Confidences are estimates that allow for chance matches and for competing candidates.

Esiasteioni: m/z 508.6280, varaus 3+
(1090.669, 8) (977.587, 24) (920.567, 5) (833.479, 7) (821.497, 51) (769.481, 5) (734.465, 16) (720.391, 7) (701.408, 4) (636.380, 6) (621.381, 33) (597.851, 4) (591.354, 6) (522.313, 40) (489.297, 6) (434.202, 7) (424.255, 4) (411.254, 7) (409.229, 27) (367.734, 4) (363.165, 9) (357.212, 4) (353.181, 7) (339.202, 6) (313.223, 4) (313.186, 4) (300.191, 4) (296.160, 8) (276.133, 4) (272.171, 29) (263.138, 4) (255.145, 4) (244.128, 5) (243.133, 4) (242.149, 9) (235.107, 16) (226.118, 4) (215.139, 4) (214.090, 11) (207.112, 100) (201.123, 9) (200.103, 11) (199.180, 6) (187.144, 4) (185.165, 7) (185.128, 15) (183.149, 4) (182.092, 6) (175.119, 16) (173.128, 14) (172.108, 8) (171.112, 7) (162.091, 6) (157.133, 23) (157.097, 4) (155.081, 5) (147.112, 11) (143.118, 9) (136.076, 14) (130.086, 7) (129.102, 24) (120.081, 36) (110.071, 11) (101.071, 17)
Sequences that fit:
1. SFQALGVSLVIHPR | 0.99
PTMs: none | Theoretical neutral mass: 1522.8620 Da | Intensity explained: 80% | Observed mass: 1522.862 Da | Order not shown by the fragments: S1-F2
Identified fragments: 175.119: y1; 272.171: y2; 409.229: y3; 522.313: y4; 621.381: y5; 734.465: y6; 367.734: y6++; 821.497: y7; 411.254: y7++; 920.567: y8; 977.587: y9; 489.297: y9++; 1090.669: y10; 235.107: b2; 363.165: b3; 434.202: b4; 255.145: y2-NH3; 636.380: y12-H2O++; 207.112: a2; 129.102: GV-CO internal; 143.118: LG-CO internal; 157.097: GV internal; 157.133: AL-CO internal; 171.112: LG internal; 172.108: QA-CO internal; 173.128: SL-CO internal; 185.128: AL internal; 200.103: QA internal; 201.123: SL internal; 226.118: GVS-H2O internal; 242.149: ALG internal; 244.128: GVS internal; 276.133: FQ internal; 300.191: VSL internal; 313.186: QAL internal; 357.212: LGVS internal; 101.071: imm(Q); 110.071: imm(H); 120.081: imm(F)

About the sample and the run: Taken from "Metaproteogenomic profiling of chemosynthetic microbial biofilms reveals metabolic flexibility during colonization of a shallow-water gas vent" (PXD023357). Recorded for this sample: organism: microbial mat metagenome (Epsilon- and Gammaproteobacteria); material: filamentous microbial biofilm; setting: shallow-water marine gas vent, about 3 m depth; extract: total protein, Laemmli buffer and urea, in-gel trypsin digest; method: label-free nanoLC-MS/MS, C18, Q Exactive HF, data-dependent acquisition. The peptides come from proteins digested with trypsin.